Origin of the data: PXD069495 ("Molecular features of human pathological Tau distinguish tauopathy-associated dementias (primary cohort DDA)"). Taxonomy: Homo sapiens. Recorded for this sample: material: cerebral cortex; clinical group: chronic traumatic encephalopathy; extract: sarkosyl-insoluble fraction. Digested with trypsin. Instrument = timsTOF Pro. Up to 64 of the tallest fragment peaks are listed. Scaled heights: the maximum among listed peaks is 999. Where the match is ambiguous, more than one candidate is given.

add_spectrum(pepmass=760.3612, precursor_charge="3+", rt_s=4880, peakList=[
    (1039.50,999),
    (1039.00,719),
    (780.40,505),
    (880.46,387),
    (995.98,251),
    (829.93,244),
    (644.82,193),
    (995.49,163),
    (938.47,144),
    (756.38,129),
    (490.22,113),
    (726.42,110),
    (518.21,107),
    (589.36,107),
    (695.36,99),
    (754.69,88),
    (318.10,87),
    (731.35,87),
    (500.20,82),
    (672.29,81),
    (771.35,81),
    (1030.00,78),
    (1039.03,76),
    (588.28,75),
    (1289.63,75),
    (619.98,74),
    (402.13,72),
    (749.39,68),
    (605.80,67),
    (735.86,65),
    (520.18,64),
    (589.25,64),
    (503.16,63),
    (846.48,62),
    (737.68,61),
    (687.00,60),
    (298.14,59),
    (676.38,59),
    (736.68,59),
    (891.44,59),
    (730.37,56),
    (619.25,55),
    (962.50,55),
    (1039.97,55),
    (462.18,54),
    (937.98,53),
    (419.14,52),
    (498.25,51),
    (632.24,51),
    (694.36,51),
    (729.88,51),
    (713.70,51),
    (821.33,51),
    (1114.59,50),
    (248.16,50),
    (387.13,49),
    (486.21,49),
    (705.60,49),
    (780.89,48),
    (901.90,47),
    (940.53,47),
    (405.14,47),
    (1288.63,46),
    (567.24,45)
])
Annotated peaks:
- y2 +TK, 248.16
- y5 +EVI, 589.36
- y6 +H, 726.42
- y9 +C[Propionamide]TL, 1114.59
- y10 +C[Propionamide], 1288.63
- y10++, 644.82
- y11++ +V, 694.36
- y12++ +A, 729.88
- y13++ +T, 780.40
- y14++ +V, 829.93
- y15++ +T, 880.46
- y16++ +D, 937.98
- y17++ +D, 995.49
- y18++ +S, 1039.00
- y19+++ +M, 736.68
- b4, 405.14
- b5 +D, 520.18
- b8 +TVT, 821.33
- y18-H2O++, 1030.00
- b4-H2O, 387.13
- p-NH3+++, 754.69
- int(SDD), 318.10
- int(SDDT), 419.14
- y17++ M+1, 995.98
- y18++ M+1, 1039.50
Sequence: AMSDDTVTAVC[Propionamide]C[Propionamide]TLHEVITK, 0.99
Mass error: -1.1 ppm | Explained intensity: 63% | Cleavages seen: 14 of 19 | Protein: Catenin delta-2 (CTNND2, Q9UQB3) | Residues: 954-973